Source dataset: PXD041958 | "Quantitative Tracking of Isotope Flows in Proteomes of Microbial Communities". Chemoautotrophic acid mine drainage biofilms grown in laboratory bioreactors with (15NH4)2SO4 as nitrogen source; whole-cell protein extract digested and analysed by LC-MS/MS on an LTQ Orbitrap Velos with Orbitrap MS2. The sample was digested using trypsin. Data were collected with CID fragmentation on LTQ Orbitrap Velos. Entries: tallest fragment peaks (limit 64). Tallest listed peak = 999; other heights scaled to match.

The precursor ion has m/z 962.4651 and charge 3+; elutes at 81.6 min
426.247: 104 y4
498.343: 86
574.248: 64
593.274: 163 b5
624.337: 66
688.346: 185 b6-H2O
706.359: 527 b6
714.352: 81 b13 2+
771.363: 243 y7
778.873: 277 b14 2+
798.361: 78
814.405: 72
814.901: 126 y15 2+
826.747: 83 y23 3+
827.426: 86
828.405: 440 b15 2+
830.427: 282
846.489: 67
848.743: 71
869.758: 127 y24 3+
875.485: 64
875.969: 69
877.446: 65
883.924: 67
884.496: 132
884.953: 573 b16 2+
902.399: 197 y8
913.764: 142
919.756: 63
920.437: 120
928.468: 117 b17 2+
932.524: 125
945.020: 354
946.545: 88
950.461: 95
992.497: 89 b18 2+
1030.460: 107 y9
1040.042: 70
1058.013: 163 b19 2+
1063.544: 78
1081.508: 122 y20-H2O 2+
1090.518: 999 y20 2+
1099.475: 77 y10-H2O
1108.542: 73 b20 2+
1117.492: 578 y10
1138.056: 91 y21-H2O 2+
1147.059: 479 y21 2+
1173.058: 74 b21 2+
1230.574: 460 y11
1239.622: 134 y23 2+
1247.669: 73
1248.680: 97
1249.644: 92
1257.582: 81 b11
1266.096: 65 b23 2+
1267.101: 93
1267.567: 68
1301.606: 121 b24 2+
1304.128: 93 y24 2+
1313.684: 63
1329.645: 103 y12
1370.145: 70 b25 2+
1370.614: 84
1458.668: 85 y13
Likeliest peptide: FMEGKLPETSHGLEVISQMTEDAAHK
Confidence in the match: 99%
Also possible: none in contention
PTMs: none | Precursor mass error: -0.0 ppm | Intensity explained: 71% | Bonds covered: 18 of 25 | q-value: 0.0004 | Observed mass: 2884.373 Da